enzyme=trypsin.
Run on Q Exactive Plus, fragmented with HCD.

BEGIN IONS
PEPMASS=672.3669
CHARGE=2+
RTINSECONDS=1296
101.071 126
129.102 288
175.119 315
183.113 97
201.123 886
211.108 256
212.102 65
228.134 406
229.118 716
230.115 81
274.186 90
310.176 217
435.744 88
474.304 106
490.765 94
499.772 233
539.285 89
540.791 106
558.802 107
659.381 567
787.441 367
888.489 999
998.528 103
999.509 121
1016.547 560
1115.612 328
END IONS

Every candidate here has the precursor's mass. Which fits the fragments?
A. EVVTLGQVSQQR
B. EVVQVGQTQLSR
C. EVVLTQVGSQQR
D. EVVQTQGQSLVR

Option D, EVVQTQGQSLVR.

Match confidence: near certain, 99%
Interpreted peaks: 888.489 [y8], 201.123 [a2], 229.118 [b2], 659.381 [y6], 1016.547 [y9], 228.134 [internal VQ], 787.441 [y7], 1115.612 [y10], 175.119 [y1], 211.108 [b2-H2O], 499.772 [y9-H2O++], 310.176 [b3-H2O], 101.071 [imm. Q], 999.509 [y9-NH3], 474.304 [y4], 998.528 [y9-H2O], 274.186 [y2], 539.285 [b5-H2O], 435.744 [y8-H2O++], 230.115 [internal QT], 212.102 [internal QT-H2O]